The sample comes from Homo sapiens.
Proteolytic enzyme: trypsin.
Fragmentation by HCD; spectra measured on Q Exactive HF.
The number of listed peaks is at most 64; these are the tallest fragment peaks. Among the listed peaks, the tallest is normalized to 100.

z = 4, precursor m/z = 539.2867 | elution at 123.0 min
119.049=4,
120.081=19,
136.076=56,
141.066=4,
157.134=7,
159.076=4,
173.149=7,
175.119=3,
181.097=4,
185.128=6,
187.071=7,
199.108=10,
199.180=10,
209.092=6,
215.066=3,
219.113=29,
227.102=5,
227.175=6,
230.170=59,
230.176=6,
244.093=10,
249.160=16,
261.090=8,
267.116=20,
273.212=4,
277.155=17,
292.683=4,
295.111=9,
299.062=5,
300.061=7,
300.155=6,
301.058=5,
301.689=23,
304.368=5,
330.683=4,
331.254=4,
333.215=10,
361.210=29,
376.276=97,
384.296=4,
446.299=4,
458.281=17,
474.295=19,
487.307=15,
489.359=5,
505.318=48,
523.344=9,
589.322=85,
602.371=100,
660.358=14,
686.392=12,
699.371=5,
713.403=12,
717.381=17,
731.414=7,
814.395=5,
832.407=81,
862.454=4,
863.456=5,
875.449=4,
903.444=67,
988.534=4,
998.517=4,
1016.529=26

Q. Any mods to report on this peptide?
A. Yes. The peptide carries the following: a TMT 6/10/11-plex tag on the N-terminus and a TMT 6/10/11-plex tag on K15.

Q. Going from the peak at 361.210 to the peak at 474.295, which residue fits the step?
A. Taking the difference yields 113.085, in agreement with leucine or isoleucine (L/I), residue mass 113.084.

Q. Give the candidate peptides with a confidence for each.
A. [+229.1629]-MIDAGDALIYMEPEK[+229.1629]
Probability: 0.99

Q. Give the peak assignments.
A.
mz,ion
602.371,y3+
376.276,y1+
589.322,b3+
832.407,b6+
903.444,b7+
230.170,intact tag
136.076,Y immonium
505.318,y2+
361.210,b1+
1016.529,b8+
301.689,y3++
267.116,YM-CO internal
474.295,b2+
717.381,b5+
277.155,IY internal
249.160,IY-CO internal
487.307,y2-H2O+
660.358,b4+
713.403,y4-H2O+
333.215,a1+
199.108,EP-CO internal
244.093,DAG internal
199.180,LI-CO internal
295.111,YM internal
261.090,ME internal
187.071,DA internal
731.414,y4+
157.134,AL-CO internal
185.128,AL internal
227.175,LI internal
209.092,EP-H2O internal
300.155,IDA internal
227.102,EP internal
814.395,b6-H2O+
699.371,b5-H2O+
159.076,DA-CO internal
875.449,a7+
988.534,a8+
862.454,y5+
292.683,y3-H2O++
446.299,a2+
998.517,b8-H2O+

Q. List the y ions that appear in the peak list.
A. y1, y2, y3, y4 and y5.

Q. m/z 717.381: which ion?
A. m/z 717.381 is due to b5+, that is, the first 5 residues (MIDAG), charge 1+.

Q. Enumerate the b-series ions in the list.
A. b1, b2, b3, b4, b5, b6, b7 and b8.

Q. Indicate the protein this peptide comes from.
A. Leucine--tRNA ligase, cytoplasmic (LARS1, Q9P2J5), residues 498 to 512.